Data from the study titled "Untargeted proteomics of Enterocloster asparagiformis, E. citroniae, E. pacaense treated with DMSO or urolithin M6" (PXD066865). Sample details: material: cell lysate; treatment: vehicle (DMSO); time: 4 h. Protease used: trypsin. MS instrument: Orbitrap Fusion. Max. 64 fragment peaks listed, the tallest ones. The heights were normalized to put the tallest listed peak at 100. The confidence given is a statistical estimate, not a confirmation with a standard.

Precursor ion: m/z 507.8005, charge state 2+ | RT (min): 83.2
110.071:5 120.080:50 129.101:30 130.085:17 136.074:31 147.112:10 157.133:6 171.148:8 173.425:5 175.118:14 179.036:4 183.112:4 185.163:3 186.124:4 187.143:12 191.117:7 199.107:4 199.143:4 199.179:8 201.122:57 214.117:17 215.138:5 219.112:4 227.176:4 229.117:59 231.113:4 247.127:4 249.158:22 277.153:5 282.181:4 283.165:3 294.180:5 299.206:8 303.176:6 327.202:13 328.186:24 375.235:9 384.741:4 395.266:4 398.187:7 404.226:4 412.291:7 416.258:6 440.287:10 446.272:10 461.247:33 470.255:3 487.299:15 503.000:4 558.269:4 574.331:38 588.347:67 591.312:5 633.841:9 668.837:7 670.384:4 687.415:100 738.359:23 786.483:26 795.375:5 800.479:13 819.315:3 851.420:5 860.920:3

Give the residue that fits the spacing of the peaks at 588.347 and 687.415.
They sit 99.068 apart, and that matches valine (V) (residue mass 99.068).

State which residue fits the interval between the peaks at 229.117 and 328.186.
The residue matching the gap of 99.069 is valine (V), residue mass 99.068.

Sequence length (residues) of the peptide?
A total of 9 residues.

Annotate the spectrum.
175.12 (y(1)+ +R), 303.18 (y(2)+ +Q), 416.26 (y(3)+ +I), 487.30 (y(4)+ +A), 588.35 (y(5)+ +T), 687.42 (y(6)+ +V), 786.48 (y(7)+ +V), 229.12 (b(2)+ +DL), 328.19 (b(3)+ +V), 670.38 (y(6)-NH3+), 384.74 (y(7)-H2O++), 201.12 (a(2)+), 171.15 (internal VV-CO), 199.14 (internal VV)

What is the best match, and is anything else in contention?
DLVVTAIQR
Match probability: 99%
Close rivals: nothing close